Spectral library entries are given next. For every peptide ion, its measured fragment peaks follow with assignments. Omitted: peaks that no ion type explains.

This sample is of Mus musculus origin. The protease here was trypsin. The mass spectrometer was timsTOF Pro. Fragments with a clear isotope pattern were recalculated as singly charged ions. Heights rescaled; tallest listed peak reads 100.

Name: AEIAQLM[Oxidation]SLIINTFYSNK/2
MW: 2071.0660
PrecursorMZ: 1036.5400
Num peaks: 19
313.185 3 int IAQ
314.171 5 b3
348.187 3 y3
385.209 3 b4
511.249 4 y4
513.265 6 b5
626.351 11 b6
658.323 5 y5
773.386 14 b7
844.437 4 y14^2+
873.408 15 y7
973.506 4 b9
986.491 16 y8
1086.581 7 b10
1099.575 5 y9
1669.853 4 y14-H2O
1758.905 6 y15
1871.992 11 y16
2072.066 100 precursor
Confidence in the match: high, 99%

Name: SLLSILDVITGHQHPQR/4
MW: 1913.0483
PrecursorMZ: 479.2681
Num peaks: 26
201.126 4 b2
296.134 4 int TGH
296.193 8 b3-H2O
323.143 6 int GHQ
383.205 7 y3-NH3
400.229 59 y3
409.218 4 int ITGH
429.230 8 int SILD
472.226 12 y8-NH3^2+
496.310 7 b5-H2O
520.261 12 y4-NH3
528.775 10 y9-NH3^2+
537.285 52 y4
644.328 24 y11^2+
648.322 8 y5-NH3
665.347 35 y5
800.926 11 y14^2+
802.404 31 y6
842.406 5 y7-NH3
859.424 47 y7
943.441 7 y8-NH3
960.471 100 y8
1073.558 10 y9
1172.627 24 y10
1270.633 10 y11-NH3
1400.733 46 y12
Confidence in the match: high, 99%

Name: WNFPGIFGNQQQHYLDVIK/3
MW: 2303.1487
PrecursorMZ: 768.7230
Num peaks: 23
284.102 6 b2-NH3
301.127 11 b2
359.264 1 y3
420.199 2 a3
431.172 3 b3-NH3
448.196 9 b3
587.374 1 y5
698.328 2 b6-NH3
715.355 1 b6
750.435 2 y6
887.496 2 y7
1015.551 1 y8
1442.734 7 y12
1589.802 12 y13
1702.882 1 y14
1759.908 13 y15
1839.938 4 y16-NH3
1856.960 100 y16
1987.003 2 y17-NH3
2004.029 43 y17
2101.043 2 y18-NH3
2118.067 9 y18
2304.152 22 precursor
Confidence in the match: high, 99%